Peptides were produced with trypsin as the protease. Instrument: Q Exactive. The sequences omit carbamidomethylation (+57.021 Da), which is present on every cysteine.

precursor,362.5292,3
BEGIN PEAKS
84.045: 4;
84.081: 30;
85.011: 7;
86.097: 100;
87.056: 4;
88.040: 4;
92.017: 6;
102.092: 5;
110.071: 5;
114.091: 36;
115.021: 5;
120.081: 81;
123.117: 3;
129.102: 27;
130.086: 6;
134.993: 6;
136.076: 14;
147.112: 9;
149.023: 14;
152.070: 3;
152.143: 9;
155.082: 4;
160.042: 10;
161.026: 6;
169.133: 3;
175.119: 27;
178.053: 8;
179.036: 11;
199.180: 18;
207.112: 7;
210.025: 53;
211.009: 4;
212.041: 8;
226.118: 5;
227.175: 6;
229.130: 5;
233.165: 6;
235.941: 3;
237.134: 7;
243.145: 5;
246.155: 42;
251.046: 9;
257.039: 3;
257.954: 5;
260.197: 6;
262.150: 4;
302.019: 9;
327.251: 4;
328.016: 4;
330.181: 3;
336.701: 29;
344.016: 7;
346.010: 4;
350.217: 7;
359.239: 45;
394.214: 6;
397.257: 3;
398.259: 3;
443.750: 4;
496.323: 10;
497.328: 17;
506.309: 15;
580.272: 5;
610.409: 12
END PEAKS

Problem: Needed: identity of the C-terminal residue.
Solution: The residue is arginine (R).

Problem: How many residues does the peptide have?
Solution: Its length is 9 residues.

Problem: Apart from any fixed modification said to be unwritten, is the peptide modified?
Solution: No.

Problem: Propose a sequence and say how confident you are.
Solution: NKSYSFIAR
Chance of being right: 99%

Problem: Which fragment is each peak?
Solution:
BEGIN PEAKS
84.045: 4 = ?;
84.081: 30 = immonium K-NH3;
85.011: 7 = ?;
86.097: 100 = immonium L/I;
87.056: 4 = a_1;
88.040: 4 = ?;
92.017: 6 = ?;
102.092: 5 = ?;
110.071: 5 = ?;
114.091: 36 = ?;
115.021: 5 = ?;
120.081: 81 = immonium F;
123.117: 3 = ?;
129.102: 27 = ?;
130.086: 6 = ?;
134.993: 6 = ?;
136.076: 14 = immonium Y;
147.112: 9 = ?;
149.023: 14 = ?;
152.070: 3 = ?;
152.143: 9 = ?;
155.082: 4 = ?;
160.042: 10 = ?;
161.026: 6 = ?;
169.133: 3 = ?;
175.119: 27 = y_1;
178.053: 8 = ?;
179.036: 11 = ?;
199.180: 18 = ?;
207.112: 7 = ?;
210.025: 53 = ?;
211.009: 4 = ?;
212.041: 8 = ?;
226.118: 5 = b_2-NH3;
227.175: 6 = ?;
229.130: 5 = y_2-NH3;
233.165: 6 = ?;
235.941: 3 = ?;
237.134: 7 = ?;
243.145: 5 = b_2;
246.155: 42 = y_2;
251.046: 9 = ?;
257.039: 3 = ?;
257.954: 5 = ?;
260.197: 6 = ?;
262.150: 4 = ?;
302.019: 9 = ?;
327.251: 4 = ?;
328.016: 4 = ?;
330.181: 3 = ?;
336.701: 29 = ?;
344.016: 7 = ?;
346.010: 4 = ?;
350.217: 7 = ?;
359.239: 45 = y_3;
394.214: 6 = ?;
397.257: 3 = ?;
398.259: 3 = ?;
443.750: 4 = ?;
496.323: 10 = ?;
497.328: 17 = ?;
506.309: 15 = y_4;
580.272: 5 = b_5;
610.409: 12 = ?
END PEAKS